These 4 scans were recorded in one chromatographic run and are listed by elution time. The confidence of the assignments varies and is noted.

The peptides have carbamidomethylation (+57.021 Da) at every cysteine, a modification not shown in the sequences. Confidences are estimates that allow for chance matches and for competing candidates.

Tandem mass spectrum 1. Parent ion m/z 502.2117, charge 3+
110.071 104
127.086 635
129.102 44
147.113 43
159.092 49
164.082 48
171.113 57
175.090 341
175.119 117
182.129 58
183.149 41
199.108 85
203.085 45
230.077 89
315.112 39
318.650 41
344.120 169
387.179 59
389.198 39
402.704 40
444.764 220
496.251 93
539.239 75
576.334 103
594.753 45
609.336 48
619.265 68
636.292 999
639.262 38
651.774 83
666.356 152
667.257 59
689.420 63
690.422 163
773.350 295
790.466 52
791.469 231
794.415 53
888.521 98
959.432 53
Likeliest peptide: AMNN[+0.9840]NWHPGCFR (uncertain, 50%) / AMNNN[+0.9840]WHPGCFR (uncertain, 40%)
Same sequence; the site is what is uncertain.
Marked peaks (first sequence):
m/z 636.292: y5
m/z 175.090: a2
m/z 773.350: y6
m/z 344.120: internal NN[+0.9840]N
m/z 175.119: y1
m/z 110.071: imm H
m/z 230.077: internal NN[+0.9840]
m/z 651.774: y10^2+
m/z 539.239: y4
m/z 619.265: y5-17
m/z 387.179: y6^2+
m/z 959.432: y7
m/z 159.092: imm W
m/z 203.085: b2
m/z 594.753: y9^2+
m/z 318.650: y5^2+
m/z 315.112: internal PGC

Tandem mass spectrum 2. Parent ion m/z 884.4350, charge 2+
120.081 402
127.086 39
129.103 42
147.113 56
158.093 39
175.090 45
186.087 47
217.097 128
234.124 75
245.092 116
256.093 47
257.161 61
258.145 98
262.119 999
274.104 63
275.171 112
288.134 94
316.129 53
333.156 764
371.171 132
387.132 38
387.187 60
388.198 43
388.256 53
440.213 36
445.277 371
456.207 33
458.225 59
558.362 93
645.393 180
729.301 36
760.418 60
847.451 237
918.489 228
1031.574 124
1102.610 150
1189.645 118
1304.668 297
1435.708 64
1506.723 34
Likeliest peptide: FNAMN[+0.9840]SALASDSIGLQK (secure, 99%)
Explained intensity: 87%
Marked peaks:
m/z 262.119: b2
m/z 333.156: b3
m/z 120.081: imm F
m/z 445.277: y4
m/z 1304.668: y13
m/z 847.451: y8
m/z 918.489: y9
m/z 645.393: y6
m/z 1102.610: y11
m/z 1031.574: y10
m/z 1189.645: y12
m/z 245.092: b2-17
m/z 275.171: y2
m/z 258.145: y2-17
m/z 558.362: y5
m/z 234.124: a2
m/z 1435.708: y14
m/z 274.104: internal N[+0.9840]SA
m/z 257.161: y2-18
m/z 760.418: y7
m/z 387.187: internal N[+0.9840]SAL
m/z 147.113: y1
m/z 388.256: y3
m/z 316.129: b3-17
m/z 256.093: internal N[+0.9840]SA-18
m/z 186.087: internal NA
m/z 129.103: y1-18
m/z 158.093: internal NA-28

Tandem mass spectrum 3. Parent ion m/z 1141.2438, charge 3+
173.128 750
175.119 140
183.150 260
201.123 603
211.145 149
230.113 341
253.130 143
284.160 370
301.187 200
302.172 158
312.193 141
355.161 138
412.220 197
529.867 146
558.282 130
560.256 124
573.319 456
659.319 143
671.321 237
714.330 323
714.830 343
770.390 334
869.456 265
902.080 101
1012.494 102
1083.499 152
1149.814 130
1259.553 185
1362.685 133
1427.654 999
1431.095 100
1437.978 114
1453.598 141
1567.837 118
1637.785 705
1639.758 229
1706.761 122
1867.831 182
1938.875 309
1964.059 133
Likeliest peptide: SLTQPITTEEVVIAATEPIPASCSGGTHPVMAR at M+1 (probable, 90%)
Explained intensity: 64%
Marked peaks:
m/z 1427.654: y14
m/z 173.128: a2
m/z 1637.785: y16
m/z 201.123: b2
m/z 573.319: y5
m/z 284.160: b3-18
m/z 714.830: y14^2+ iso1
m/z 230.113: internal TQ
m/z 714.330: y14^2+
m/z 183.150: internal PI-28
m/z 671.321: internal PITTEE
m/z 412.220: b4-18
m/z 1259.553: y12
m/z 302.172: b3
m/z 211.145: internal PI
m/z 312.193: internal PIT
m/z 175.119: y1
m/z 1012.494: y10

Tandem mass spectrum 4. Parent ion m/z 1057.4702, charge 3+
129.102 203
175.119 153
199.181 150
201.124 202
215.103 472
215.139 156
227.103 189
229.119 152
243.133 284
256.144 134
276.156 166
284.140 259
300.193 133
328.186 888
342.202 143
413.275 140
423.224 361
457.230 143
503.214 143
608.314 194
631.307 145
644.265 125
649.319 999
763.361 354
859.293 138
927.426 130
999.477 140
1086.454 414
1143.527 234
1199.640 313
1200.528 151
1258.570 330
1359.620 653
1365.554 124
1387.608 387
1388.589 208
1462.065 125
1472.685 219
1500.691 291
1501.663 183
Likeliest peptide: VDILENQTMDN[+0.9840]HMQLGMICYNPEFEK (outside chance, 30%) / VDILEN[+0.9840]QTMDNHMQLGMICYNPEFEK (outside chance, 30%) / VDILENQ[+0.9840]TMDNHMQLGMICYNPEFEK (outside chance, 15%) / VDILENQTMDNHMQ[+0.9840]LGMICYNPEFEK (outside chance, 15%)
Same sequence; the site is what is uncertain.
Marked peaks (first sequence):
m/z 649.319: y5
m/z 328.186: b3
m/z 215.103: b2
m/z 1086.454: y8
m/z 1387.608: y11
m/z 423.224: y3
m/z 763.361: y6
m/z 1500.691: y12
m/z 243.133: internal LE
m/z 129.102: y1-18
m/z 201.124: internal DI-28
m/z 227.103: internal PE
m/z 276.156: y2
m/z 215.139: internal LE-28
m/z 229.119: internal DI
m/z 631.307: y5-18
m/z 503.214: internal PEFE
m/z 342.202: internal DIL
m/z 300.193: a3
m/z 1365.554: y22^2+

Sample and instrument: Material from Homo sapiens was analysed. Recorded for this sample: clinical group: histologically normal; time: adult; material: urinary bladder; extract: basic reversed-phase peptide fractionation; method: basic reversed-phase fractionation, LTQ Orbitrap Elite; fraction: 12. Proteolysis was carried out with trypsin. Fragmentation technique: HCD.